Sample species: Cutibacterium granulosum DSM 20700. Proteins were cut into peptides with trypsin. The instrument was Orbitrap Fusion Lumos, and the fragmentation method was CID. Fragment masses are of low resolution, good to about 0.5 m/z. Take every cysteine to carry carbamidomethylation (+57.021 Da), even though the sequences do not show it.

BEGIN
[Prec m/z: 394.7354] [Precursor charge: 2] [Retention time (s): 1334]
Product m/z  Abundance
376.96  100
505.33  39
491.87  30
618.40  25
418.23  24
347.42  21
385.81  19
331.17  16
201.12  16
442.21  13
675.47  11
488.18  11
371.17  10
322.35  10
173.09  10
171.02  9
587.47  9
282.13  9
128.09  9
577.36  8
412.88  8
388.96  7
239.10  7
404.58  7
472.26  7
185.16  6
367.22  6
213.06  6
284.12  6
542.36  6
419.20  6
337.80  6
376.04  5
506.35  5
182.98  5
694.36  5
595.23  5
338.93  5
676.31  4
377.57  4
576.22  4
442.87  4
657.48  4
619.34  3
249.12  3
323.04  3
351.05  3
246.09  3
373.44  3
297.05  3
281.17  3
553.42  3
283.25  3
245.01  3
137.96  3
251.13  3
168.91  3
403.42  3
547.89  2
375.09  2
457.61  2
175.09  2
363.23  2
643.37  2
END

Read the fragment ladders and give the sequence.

The 2+ precursor at m/z 394.7354 corresponds to a neutral mass of 787.456 Da.

From the C-terminus, the y series, with water plus one proton (19.018) as its origin:
y1 175.09: +156.07 = R
y2 246.09: +71.00 = A
y3 347.42: +101.33 = T
y4 418.23: +70.81 = A
y5 505.33: +87.10 = S
y6 618.40: +113.07 = L/I
y7 675.47: +57.07 = G
Delta mass, final y ion to intact peptide (MH+): 112.99 = L/I

b series, N-terminal residue first, counted from a proton (1.007):
b2 171.02: +170.01 = a gap consistent with A + V, or G + L/I
b3 284.12: +113.10 = L/I
b4 371.17: +87.05 = S
b5 442.21: +71.04 = A
Beyond the last b ion, up to the whole peptide (MH+, less water): 328.24 = residues left unassigned

The peptide comes out as IGLSATAR, calculated mass 787.455 Da. Note that the steps do not separate L from I.

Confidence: 99%
Assignments: y5 (505.33), y6 (618.40), y4 (418.23), y3 (347.42), p-H2O^2+ (385.81), b5 (442.21), y7 (675.47), y5-NH3 (488.18), b4 (371.17), b2 (171.02), b3 (284.12), y4 iso1 (419.20), y5 iso1 (506.35), y7 iso1 (676.31), y7-H2O (657.48), y6 iso1 (619.34), y2 (246.09), y1 (175.09)